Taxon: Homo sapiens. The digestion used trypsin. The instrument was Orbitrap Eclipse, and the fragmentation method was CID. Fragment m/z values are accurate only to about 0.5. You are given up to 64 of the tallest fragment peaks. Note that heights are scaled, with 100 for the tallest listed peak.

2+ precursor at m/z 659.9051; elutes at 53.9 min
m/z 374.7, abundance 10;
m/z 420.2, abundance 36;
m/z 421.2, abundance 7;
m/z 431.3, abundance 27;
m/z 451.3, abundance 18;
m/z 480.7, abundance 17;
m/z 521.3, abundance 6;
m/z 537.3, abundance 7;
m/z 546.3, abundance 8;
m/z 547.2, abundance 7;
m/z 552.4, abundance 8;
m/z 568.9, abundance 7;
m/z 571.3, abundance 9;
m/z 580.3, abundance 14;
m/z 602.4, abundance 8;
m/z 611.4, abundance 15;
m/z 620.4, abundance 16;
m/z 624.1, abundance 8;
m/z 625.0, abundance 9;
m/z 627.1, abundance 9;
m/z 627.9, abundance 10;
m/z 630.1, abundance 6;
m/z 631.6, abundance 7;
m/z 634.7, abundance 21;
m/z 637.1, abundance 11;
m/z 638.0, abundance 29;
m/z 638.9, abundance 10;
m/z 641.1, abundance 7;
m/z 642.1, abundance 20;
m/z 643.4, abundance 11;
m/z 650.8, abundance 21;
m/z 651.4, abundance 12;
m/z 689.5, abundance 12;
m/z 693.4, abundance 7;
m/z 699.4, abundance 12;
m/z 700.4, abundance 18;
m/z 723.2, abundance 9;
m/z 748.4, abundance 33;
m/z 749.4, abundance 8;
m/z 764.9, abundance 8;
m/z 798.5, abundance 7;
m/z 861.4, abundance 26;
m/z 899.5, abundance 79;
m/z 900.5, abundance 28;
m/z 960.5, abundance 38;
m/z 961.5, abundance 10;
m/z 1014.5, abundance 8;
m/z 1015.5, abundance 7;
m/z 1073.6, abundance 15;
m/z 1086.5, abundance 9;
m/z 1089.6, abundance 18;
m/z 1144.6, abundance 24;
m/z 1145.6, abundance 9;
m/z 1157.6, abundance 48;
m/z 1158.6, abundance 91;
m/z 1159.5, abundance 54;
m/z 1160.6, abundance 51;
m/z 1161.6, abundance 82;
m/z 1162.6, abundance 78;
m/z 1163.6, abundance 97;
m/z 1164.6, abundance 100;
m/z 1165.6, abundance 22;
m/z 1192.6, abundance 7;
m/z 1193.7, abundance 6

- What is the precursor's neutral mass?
  1317.796 Da, obtained as 2 × (m/z − 1.00728).

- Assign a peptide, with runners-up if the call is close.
  (tmtpro)-DTVQLVIAR
Posterior probability: 99%

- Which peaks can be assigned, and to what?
  899.5,y8
960.5,b6
420.2,b1
748.4,b4
900.5,y8 M+1
861.4,b5
1144.6,b8
650.8,p-H2O++
620.4,b3
1073.6,b7
699.4,y6
961.5,b6 M+1
571.3,y5
1145.6,b8 M+1
602.4,b3-H2O
749.4,b4 M+1
798.5,y7
421.2,b1 M+1
521.3,b2